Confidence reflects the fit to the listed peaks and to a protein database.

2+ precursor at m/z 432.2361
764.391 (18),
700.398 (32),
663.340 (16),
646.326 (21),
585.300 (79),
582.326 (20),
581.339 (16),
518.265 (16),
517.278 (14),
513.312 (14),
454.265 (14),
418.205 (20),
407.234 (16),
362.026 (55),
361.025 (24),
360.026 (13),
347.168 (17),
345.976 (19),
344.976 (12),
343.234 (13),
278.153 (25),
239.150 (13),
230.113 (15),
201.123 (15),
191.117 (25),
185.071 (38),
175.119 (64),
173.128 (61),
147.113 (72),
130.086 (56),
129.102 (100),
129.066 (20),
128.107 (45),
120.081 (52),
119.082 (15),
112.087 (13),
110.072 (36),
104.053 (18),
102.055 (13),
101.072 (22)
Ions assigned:
y1 147.11
y3 407.23
y5 663.34
y6 764.39
b2 201.12
y1-H2O 129.10
y1-NH3 130.09
y3-CH4SO 343.23
y4-H2O 517.28
y4-NH3 518.27
y5-NH3 646.33
y6-CH4SO 700.40
a2 173.13
immonium Q 101.07
immonium M 104.05
Sequences that fit: {"VTQQM[+15.9949]LK": "very likely, 95%"}
Precursor error: -0.7 ppm
Share of listed intensity explained: 42%
Taxon: Arabidopsis thaliana
Specificity: one end was not made by the enzyme

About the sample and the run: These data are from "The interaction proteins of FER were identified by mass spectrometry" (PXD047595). Sample from Arabidopsis thaliana. Cleavage enzyme: trypsin. Setup: Q Exactive Plus, HCD.